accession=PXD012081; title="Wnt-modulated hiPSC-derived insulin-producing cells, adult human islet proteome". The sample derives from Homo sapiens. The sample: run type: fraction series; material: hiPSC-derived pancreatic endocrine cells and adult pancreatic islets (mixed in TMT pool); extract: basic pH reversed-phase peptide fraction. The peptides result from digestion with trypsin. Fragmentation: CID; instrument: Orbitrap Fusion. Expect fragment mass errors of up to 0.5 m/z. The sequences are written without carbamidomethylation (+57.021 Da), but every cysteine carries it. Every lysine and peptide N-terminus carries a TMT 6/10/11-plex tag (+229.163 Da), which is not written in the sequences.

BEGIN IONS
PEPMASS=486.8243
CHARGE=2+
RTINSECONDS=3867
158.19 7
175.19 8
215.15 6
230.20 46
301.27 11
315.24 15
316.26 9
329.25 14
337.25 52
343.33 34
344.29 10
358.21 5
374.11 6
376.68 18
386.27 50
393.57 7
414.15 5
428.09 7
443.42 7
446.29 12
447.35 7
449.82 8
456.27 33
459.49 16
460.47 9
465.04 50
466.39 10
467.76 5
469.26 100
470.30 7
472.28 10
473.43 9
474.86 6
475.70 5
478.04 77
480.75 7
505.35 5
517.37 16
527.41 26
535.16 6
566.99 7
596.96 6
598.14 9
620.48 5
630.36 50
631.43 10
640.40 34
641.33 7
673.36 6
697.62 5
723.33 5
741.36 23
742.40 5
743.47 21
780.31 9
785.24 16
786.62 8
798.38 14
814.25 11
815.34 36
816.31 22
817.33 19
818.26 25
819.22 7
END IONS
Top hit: LLALTGR - 60% / ILAIGTR - 35%
Different peptides fit this precursor.
Measured neutral mass: 971.634 Da
Assigned peaks for the leading candidate:
* 158.19 = y1-NH3
* 175.19 = y1
* 315.24 = a1
* 343.33 = b1
* 446.29 = y4
* 456.27 = b2
* 478.04 = parent-H2O^2
* 517.37 = y5
* 527.41 = b3
* 630.36 = y6
* 631.43 = y6 iso1
* 640.40 = b4
* 641.33 = b4 iso1
* 723.33 = b5-H2O
* 741.36 = b5
* 742.40 = b5 iso1
* 798.38 = b6